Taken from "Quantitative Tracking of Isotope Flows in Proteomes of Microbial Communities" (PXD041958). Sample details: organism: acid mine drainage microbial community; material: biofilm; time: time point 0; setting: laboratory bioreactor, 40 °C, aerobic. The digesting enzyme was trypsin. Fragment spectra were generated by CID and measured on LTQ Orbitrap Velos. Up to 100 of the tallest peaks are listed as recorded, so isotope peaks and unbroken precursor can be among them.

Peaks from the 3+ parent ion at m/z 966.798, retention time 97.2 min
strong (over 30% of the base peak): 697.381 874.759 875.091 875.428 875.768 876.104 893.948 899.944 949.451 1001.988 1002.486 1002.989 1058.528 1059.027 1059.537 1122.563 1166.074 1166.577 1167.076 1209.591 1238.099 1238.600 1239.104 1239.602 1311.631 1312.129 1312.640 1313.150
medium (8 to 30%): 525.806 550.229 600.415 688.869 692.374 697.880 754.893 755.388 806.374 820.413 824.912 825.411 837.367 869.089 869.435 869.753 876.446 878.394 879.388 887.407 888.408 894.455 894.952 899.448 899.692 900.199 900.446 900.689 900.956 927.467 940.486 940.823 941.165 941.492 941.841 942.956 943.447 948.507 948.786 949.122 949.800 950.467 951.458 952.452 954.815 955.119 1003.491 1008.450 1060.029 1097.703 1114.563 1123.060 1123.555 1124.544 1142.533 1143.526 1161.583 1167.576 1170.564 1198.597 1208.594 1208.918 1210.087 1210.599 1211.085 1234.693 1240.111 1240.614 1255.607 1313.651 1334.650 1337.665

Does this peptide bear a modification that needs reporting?
Yes. Present: deamidation on Q10.

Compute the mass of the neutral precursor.
It comes to 2897.372 Da, via (m/z − 1.00728) × 3.

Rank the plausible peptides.
EFFGSSQLSQ[+0.9840]FMDQTNPLAEVTHKR (secure, 98%)

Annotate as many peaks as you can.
{"875.09": "y23^3+i", "875.43": "y23^3+2i", "1001.99": "y17^2", "1002.49": "y17^2+i", "874.76": "y23^3", "1238.60": "y22^2+i", "1059.03": "y18^2+i", "1238.10": "y22^2", "1166.58": "y20^2+i", "875.77": "y23^3+3i", "1167.08": "y20^2+2i", "1058.53": "y18^2", "1312.64": "y23^2+2i", "1312.13": "y23^2+i", "1002.99": "y17^2+2i", "1166.07": "y20^2", "1239.10": "y22^2+2i", "1059.54": "y18^2+2i", "697.38": "y12^2", "893.95": "y15^2", "1209.59": "y21^2", "1311.63": "y23^2", "1313.15": "y23^2+3i", "1239.60": "y22^2+3i", "1122.56": "y19^2", "894.46": "y15^2+i", "1123.06": "y19^2+i", "697.88": "y12^2+i", "1123.56": "y19^2+2i", "1167.58": "y20^2+3i", "1210.09": "y21^2+i", "754.89": "y13^2", "1003.49": "y17^2+3i", "894.95": "y15^2+2i", "688.87": "y12-NH3^2", "1210.60": "y21^2+2i", "755.39": "y13^2+i", "820.41": "y14^2", "525.81": "y9^2", "550.23": "b5-H2O"}